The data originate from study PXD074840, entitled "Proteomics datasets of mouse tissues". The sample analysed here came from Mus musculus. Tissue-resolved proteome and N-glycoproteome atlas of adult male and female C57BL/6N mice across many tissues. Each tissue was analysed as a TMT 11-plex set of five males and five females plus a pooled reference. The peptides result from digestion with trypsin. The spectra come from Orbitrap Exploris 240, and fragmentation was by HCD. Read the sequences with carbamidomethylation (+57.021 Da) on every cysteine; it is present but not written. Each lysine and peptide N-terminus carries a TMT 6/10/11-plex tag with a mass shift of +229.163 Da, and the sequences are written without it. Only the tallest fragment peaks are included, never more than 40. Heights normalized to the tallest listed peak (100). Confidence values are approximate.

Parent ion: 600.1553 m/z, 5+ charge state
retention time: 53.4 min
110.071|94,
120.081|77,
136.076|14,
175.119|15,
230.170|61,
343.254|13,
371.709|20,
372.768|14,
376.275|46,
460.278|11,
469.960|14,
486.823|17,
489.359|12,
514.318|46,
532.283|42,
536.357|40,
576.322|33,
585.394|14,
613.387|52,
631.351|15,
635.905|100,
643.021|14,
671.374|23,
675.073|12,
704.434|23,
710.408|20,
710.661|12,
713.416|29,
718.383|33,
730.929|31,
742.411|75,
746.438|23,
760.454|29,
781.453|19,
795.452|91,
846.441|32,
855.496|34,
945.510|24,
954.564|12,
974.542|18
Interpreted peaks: 376.275 y1, 372.768 y4++, 486.823 y6++, 536.357 y7++, 635.905 y9++, 704.434 y10++, 469.960 y10+++, 675.073 y13+++, 713.416 y14+++, 746.438 y15+++, 343.254 b1, 514.318 b3, 613.387 b4, 760.454 b5, 974.542 b7, 730.929 b9++, 795.452 b10++, 576.322 b11+++, 585.394 a4, 110.071 immonium H, 120.081 immonium F, 230.170 tag ion
Peptide call: INGVFVDKEEHAQVVELVRK
Posterior probability: 99%
Elemental formula: C127[13C]12H229N32[15N]3O37
Precursor mass error: -0.9 ppm
Explained intensity: 67%
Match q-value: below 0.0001
Observed mass: 2995.740 Da
Probable second peptide in the scan: VMPNAIVQSVGVSGGR, 3+, precursor 600.67. Ions: 175.119 y1, 460.278 b2, 532.283 y6, 631.351 y7, 671.374 b4, 718.383 y8, 742.411 b5, 846.441 y9, 855.496 b6, 945.510 y10, 954.564 b7